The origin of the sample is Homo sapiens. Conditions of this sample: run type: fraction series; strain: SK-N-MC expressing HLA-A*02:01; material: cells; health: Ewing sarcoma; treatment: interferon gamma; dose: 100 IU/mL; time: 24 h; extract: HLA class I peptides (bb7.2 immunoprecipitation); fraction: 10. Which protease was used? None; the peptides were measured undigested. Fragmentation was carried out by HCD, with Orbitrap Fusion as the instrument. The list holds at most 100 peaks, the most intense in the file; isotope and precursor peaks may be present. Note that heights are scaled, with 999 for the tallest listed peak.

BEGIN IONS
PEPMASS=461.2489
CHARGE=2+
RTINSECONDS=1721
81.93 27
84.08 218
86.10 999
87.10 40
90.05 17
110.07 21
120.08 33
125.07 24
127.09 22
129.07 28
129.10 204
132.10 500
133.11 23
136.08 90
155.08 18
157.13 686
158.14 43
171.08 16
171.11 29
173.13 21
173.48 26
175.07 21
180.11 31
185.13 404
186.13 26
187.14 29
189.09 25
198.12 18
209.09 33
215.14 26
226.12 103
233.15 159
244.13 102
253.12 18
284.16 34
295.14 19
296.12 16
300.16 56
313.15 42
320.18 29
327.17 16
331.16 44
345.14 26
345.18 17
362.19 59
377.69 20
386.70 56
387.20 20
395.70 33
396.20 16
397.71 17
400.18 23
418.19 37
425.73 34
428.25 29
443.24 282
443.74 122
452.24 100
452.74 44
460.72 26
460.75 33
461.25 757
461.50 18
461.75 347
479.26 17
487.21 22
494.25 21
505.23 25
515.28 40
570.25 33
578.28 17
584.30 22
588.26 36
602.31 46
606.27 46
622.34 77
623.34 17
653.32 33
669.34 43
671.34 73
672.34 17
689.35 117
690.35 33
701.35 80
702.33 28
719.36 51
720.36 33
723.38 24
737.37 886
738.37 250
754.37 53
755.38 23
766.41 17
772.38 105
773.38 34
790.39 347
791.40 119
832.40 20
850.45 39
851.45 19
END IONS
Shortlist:
  ALDKSSSTL, 0.99
Modifications: none
Chemical formula: C38H68N10O16
Theoretical neutral mass: 920.4815 Da
From protein: Autophagy-related protein 2 homolog B (ATG2B, Q96BY7)
Location: 1272-1280
Species: Homo sapiens
Stretches of unproven order: none
Assigned peaks: 86.10 [immonium L/I], 737.37 [y7], 461.25 [precursor++], 157.13 [a2], 132.10 [y1], 185.13 [b2], 461.75 [precursor++ M+1], 790.39 [b8], 738.37 [y7 M+1], 84.08 [immonium K-NH3], 233.15 [y2], 791.40 [b8 M+1], 689.35 [b7], 772.38 [b8-H2O], 244.13 [int(DK)], 452.24 [precursor-H2O++], 622.34 [y6], 671.34 [b7-H2O], 386.70 [b8-H2O++], 300.16 [b3], 719.36 [y7-H2O], 602.31 [b6], 452.74 [precursor-H2O++ M+1], 331.16 [int(DKS)], 158.14 [a2 M+1], 313.15 [int(DKS-H2O)], 87.10 [immonium L/I M+1], 515.28 [b5], 850.45 [y8], 418.19 [int(DKSS)], 773.38 [b8-H2O M+1], 425.73 [y8++], 395.70 [b8++], 690.35 [b7 M+1], 720.36 [y7-H2O M+1], 428.25 [b4], 320.18 [y3], 186.13 [b2 M+1], 215.14 [y2-H2O], 189.09 [int(ST)], 133.11 [y1 M+1], 584.30 [b6-H2O], 175.07 [int(SS)], 494.25 [y5], 387.20 [b8-H2O++ M+1], 851.45 [y8 M+1], 623.34 [y6 M+1], 345.18 [b7++], 672.34 [b7-H2O M+1], 171.08 [int(ST-H2O)], 396.20 [b8++ M+1]